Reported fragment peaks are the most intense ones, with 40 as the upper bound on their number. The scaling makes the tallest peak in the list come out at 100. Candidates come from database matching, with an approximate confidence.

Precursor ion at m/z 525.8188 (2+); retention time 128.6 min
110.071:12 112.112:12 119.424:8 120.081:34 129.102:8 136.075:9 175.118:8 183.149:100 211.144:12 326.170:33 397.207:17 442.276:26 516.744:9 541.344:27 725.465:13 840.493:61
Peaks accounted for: y1 175.118 | y4 442.276 | y5 541.344 | y7 725.465 | y8 840.493 | b2 211.144 | b3 326.170 | b4 397.207 | a2 183.149
Sequence: (+26)-AIDALVPIGR
Conf.: highly likely, 85%
Alternative assignments: none of these (less likely, 15%)
Monoisotopic mass: 1049.6233 Da | Source protein: ATP synthase subunit alpha (atpA, B9L7Y5) | Observed mass: 1049.623 Da

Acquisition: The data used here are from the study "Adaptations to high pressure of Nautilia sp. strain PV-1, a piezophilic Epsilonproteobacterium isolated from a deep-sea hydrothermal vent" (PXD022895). The sample originates from Nautilia sp. PV-1. Cells lysed in Laemmli buffer with sonication and urea, SDS-PAGE gel bands trypsin-digested, peptides desalted on a precolumn and separated on a 75 µm nano column; label-free spectral counting on Q Exactive HF with nanoelectrospray. Conditions of this sample: strain: PV-1; material: cells; genome: NZ_CP026530. Proteins were subjected to digestion with trypsin. Run on Q Exactive HF.